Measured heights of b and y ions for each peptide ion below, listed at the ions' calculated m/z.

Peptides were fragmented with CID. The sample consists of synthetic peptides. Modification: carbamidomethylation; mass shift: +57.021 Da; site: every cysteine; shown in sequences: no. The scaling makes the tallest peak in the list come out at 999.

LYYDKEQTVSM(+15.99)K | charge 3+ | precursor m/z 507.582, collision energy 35
BEGIN PEAKS
[277.155,180] <b2>
[381.180,20] <y3>
[440.218,10] <b3>
[470.724,20] <b7++>
[480.249,20] <y4>
[483.750,20] <y8++>
[541.263,90] <y9++>
[581.296,20] <y5>
[614.298,130] <b10++>
[622.795,999] <y10++>
[704.327,160] <y11++>
END PEAKS

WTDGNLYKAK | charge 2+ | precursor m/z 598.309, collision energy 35
BEGIN PEAKS
[218.150,88] <y2>
[288.134,147] <b2>
[346.245,59] <y3>
[397.232,59] <y7++>
[403.161,88] <b3>
[454.745,147] <y8++>
[505.269,206] <y9++>
[509.308,176] <y4>
[525.256,88] <b9++>
[574.226,29] <b5>
[622.392,88] <y5>
[687.310,59] <b6>
[736.435,59] <y6>
[793.457,441] <y7>
[850.373,29] <b7>
[908.484,999] <y8>
[978.468,88] <b8>
[1009.531,206] <y9>
[1049.505,206] <b9>
END PEAKS

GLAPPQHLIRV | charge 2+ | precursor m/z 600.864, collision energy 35
BEGIN PEAKS
[242.150,20] <b3>
[274.187,40] <y2>
[387.271,20] <y3>
[431.767,40] <y7++>
[480.293,999] <y8++>
[500.355,20] <y4>
[515.811,300] <y9++>
[542.325,150] <b10++>
[564.314,10] <b6>
[637.414,30] <y5>
[701.373,10] <b7>
[814.457,20] <b8>
[862.526,70] <y7>
[927.541,30] <b9>
[959.578,110] <y8>
END PEAKS

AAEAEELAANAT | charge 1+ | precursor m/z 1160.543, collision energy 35
BEGIN PEAKS
[601.246,20] <b6>
[714.330,110] <b7>
[785.368,210] <b8>
[856.405,330] <b9>
[970.448,220] <b10>
[1041.485,999] <b11>
END PEAKS

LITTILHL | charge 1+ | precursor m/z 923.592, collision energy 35
BEGIN PEAKS
[269.161,90] <y2>
[382.245,200] <y3>
[429.271,70] <b4>
[495.329,50] <y4>
[542.355,180] <b5>
[596.377,80] <y5>
[655.439,140] <b6>
[697.424,150] <y6>
[792.498,999] <b7>
[810.508,140] <y7>
END PEAKS